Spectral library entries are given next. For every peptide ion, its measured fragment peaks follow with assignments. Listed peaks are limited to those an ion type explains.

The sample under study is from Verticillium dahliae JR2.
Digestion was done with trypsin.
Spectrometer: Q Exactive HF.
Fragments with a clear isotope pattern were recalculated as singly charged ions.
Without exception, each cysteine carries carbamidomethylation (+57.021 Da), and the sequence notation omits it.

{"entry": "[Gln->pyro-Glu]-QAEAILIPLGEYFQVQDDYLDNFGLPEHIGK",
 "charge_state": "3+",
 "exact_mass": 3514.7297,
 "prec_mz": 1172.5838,
 "peaks": [[268.165, 36, "int PLG"], [284.125, 30, "a_3"], [312.119, 334, "b_3"], [317.219, 14, "y_3"], [350.135, 13, "int GEY"], [355.161, 75, "a_4"], [364.161, 35, "int PEH"], [365.146, 34, "b_4-H2O"], [383.157, 984, "b_4"], [397.208, 111, "int PLGE"], [439.200, 14, "int YFQ"], [454.276, 83, "y_4"], [468.247, 297, "a_5"], [477.245, 44, "int LPEH"], [496.241, 999, "b_5"], [534.268, 28, "int PEHIG"], [609.325, 395, "b_6"], [662.363, 27, "y_6-H2O"], [680.373, 450, "y_6"], [707.339, 70, "int PLGEYF"], [722.411, 13, "b_7"], [793.451, 29, "y_7"], [850.479, 104, "y_8"], [997.553, 51, "y_9"], [1111.590, 140, "y_10"], [1226.608, 68, "y_11"], [1292.599, 57, "y_22²⁺"], [1397.673, 98, "y_24²⁺"], [1454.216, 35, "y_25²⁺"], [1502.770, 58, "y_13"], [1617.794, 51, "y_14"], [1732.815, 67, "y_15"], [1842.880, 22, "y_16-H2O"], [1843.869, 62, "y_16-NH3"], [1860.868, 185, "y_16"], [1959.945, 162, "y_17"], [2070.953, 36, "y_18-NH3"], [2087.997, 56, "y_18"], [2398.139, 22, "y_20"], [2794.315, 197, "y_24"]]}
Chance of being right: 99%

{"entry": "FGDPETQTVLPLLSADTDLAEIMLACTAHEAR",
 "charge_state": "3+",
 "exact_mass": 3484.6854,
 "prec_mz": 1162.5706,
 "peaks": [[246.157, 152, "y_2"], [320.125, 117, "b_3"], [324.228, 131, "int LPL"], [328.150, 85, "int PET"], [375.197, 83, "y_3"], [456.205, 144, "int PETQ"], [512.261, 131, "y_4"], [557.251, 85, "int PETQT"], [597.322, 138, "int PLLSAD"], [656.325, 89, "int PETQTV"], [684.344, 116, "y_6"], [775.325, 155, "b_7"], [844.374, 556, "y_7"], [915.412, 999, "y_8"], [957.429, 304, "b_9-H2O"], [975.436, 362, "b_9"], [1028.495, 636, "y_9"], [1029.480, 393, "y_19-NH3²⁺"], [1070.513, 232, "b_10-H2O"], [1088.515, 414, "b_10"], [1159.532, 848, "y_10"], [1199.572, 130, "y_22²⁺"], [1200.084, 291, "y_22²⁺ 13C"], [1272.606, 706, "y_11"], [1401.652, 948, "y_12"], [1472.691, 784, "y_13"], [1585.764, 264, "y_14"], [1700.788, 210, "y_15"], [1801.851, 109, "y_16"], [1916.850, 169, "y_17"], [1987.889, 119, "y_18"], [2074.921, 340, "y_19"]]}
Chance of being right: 99%